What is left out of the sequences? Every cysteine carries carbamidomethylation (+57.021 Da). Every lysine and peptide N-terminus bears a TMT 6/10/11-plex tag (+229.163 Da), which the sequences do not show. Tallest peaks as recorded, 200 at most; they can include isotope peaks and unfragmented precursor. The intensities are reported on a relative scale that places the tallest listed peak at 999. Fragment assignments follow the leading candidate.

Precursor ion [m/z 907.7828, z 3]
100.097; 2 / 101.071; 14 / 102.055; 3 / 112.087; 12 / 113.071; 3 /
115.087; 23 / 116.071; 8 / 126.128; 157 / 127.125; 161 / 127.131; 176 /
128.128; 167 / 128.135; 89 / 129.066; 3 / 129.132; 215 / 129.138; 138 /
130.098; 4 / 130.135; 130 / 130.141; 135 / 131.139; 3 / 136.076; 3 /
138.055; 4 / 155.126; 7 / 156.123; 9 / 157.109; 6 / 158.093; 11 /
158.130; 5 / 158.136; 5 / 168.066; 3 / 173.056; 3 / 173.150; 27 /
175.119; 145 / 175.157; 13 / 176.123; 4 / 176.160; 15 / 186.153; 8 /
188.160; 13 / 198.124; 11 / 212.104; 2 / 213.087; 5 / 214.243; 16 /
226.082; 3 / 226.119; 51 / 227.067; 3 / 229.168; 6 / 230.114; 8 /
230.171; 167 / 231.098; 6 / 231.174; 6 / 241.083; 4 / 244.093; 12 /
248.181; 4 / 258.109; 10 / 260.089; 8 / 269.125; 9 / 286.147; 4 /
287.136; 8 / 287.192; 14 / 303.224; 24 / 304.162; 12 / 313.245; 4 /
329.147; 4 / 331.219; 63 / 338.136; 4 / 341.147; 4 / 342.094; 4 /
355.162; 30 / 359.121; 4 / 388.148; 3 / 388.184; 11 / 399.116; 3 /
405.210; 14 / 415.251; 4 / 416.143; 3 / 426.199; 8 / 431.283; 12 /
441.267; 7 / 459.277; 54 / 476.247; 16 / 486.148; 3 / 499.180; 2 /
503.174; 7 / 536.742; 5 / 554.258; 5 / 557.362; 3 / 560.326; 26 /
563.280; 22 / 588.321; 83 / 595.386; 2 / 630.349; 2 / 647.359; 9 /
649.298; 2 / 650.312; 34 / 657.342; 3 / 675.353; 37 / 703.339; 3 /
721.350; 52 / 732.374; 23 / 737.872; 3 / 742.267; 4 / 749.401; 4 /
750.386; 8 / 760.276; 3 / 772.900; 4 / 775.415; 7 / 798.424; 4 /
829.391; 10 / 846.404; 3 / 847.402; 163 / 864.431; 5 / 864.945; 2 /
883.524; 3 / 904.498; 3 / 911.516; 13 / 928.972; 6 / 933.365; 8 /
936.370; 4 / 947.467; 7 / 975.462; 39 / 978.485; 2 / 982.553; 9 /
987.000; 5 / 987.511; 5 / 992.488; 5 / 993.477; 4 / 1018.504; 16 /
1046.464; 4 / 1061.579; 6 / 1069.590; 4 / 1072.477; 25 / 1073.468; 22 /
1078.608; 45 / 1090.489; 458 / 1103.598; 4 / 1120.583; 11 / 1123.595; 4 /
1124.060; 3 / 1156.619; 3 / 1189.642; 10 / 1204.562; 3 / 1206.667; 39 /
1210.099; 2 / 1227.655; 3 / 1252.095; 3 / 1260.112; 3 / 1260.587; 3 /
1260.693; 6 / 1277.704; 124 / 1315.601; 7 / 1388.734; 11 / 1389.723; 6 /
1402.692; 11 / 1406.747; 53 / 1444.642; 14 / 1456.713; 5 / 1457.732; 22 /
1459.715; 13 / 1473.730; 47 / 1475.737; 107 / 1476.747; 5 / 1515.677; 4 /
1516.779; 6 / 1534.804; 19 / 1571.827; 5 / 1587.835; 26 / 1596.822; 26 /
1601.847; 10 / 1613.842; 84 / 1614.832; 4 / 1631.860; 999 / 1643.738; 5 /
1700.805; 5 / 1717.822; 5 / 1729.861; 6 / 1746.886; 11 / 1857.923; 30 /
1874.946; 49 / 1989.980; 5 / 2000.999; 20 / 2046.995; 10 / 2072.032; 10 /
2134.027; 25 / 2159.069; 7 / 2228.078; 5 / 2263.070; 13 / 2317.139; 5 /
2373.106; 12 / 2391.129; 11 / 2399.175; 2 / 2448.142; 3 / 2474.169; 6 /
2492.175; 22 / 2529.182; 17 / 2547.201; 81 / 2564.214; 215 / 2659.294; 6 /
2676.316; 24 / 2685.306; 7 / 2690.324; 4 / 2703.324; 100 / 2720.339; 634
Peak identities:
| m/z | ion |
|---|---|
| 1631.860 | y13 |
| 1090.489 | b8 |
| 129.132 | reporter ion |
| 127.131 | reporter ion |
| 128.128 | reporter ion |
| 230.171 | tag ion |
| 847.402 | b6 |
| 127.125 | reporter ion |
| 126.128 | reporter ion |
| 175.119 | y1 |
| 129.138 | reporter ion |
| 130.141 | reporter ion |
| 130.135 | reporter ion |
| 1277.704 | y10 |
| 128.135 | reporter ion |
| 1613.842 | y13-H2O |
| 588.321 | b3 |
| 331.219 | b1 |
| 459.277 | b2 |
| 1406.747 | y11 |
| 721.350 | y7 |
| 226.119 | int(PQ) |
| 1874.946 | y15 |
| 1078.608 | y8 |
| 975.462 | b7 |
| 1206.667 | y9 |
| 675.353 | b4 |
| 650.312 | y6 |
| 1857.923 | y15-NH3 |
| 355.162 | int(PQE) |
| 560.326 | a3 |
| 2134.027 | y18 |
| 1072.477 | b8-H2O |
| 303.224 | a1 |
| 732.374 | b5 |
| 563.280 | y5 |
| 2000.999 | b14 |
| 1534.804 | y12 |
| 476.247 | y4 |
| 405.210 | y3 |
| 101.071 | imm. Q |
| 1444.642 | b11 |
| 911.516 | int(PQEAQK) |
| 2263.070 | y19 |
| 2373.106 | y20-H2O |
| 244.093 | int(DQ) |
| 431.283 | a2 |
| 112.087 | imm. R-NH3 |
| 304.162 | y2 |
| 1388.734 | y11-H2O |
| 158.093 | y1-NH3 |
| 388.184 | y3-NH3 |
| 1746.886 | y14 |
| 198.124 | int(PQ-CO) |
| 2391.129 | y20 |
| 829.391 | b6-H2O |
| 258.109 | int(QE) |
| 1189.642 | y9-NH3 |
| 2072.032 | b15 |
| 2046.995 | y17 |
| 647.359 | a4 |
| 426.199 | int(PQEA) |
| 230.114 | y4-NH3++ |
| 260.089 | int(SGD) |
| 287.136 | y2-NH3 |
| 2159.069 | b16 |
| 947.467 | a7 |
| 1315.601 | b10 |
| 441.267 | b2-H2O |
| 231.174 | tag ion iso1 |
| 157.109 | y1-H2O |
| 928.972 | y15-H2O++ |
| 1729.861 | y14-NH3 |
| 231.098 | int(TE) |
| 1061.579 | y8-NH3 |
| 992.488 | b14-NH3++ |
| 1643.738 | b13 |
| 2228.078 | b17-H2O |
| 1989.980 | y16 |
| 2317.139 | b18 |
| 554.258 | int(PQEAQ) |
| 213.087 | int(DP) |
| 1614.832 | y13-H2O iso1 |
| 176.123 | y1 iso1 |
| 359.121 | int(DQD) |
| 1515.677 | b12 |
| 329.147 | int(QEA) |
| 341.147 | int(QDP) |
| 388.148 | int(SGDQ) |
| 131.139 | reporter ion |
| 557.362 | int(AQK) |
| 416.143 | int(GDQD) |
| 173.056 | int(GD) |
| 657.342 | b4-H2O |
| 102.055 | imm. E |
| 703.339 | y7-H2O |
| 864.945 | y14-H2O++ |
| 630.349 | y10-H2O++ |
Assignment: TQESGDQDPQEAQKASSATER
Conf.: 99%
Not ruled out: none
Modified residues: only the fixed ones; Backbone bonds with an ion: 20 of 20; Organism: Homo sapiens; Neutral mass: 2720.327 Da

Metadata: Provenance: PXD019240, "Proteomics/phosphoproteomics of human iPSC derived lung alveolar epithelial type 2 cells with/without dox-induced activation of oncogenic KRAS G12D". The origin of the sample is Homo sapiens. Recorded for this sample: strain: iPSC line with NKX2-1 GFP and SFTPC tdTomato reporters; material: iPSC-derived alveolar epithelial type 2 cells; genotype: doxycycline-inducible KRAS G12D in AAVS1; extract: whole proteome; tmt mix: doxycycline vs vehicle. The protein sample was treated with trypsin for digestion. The mass spectrometer was Q Exactive HF-X. These are deconvoluted peaks, so an ion of higher charge, the precursor included, can appear at its 1+ m/z.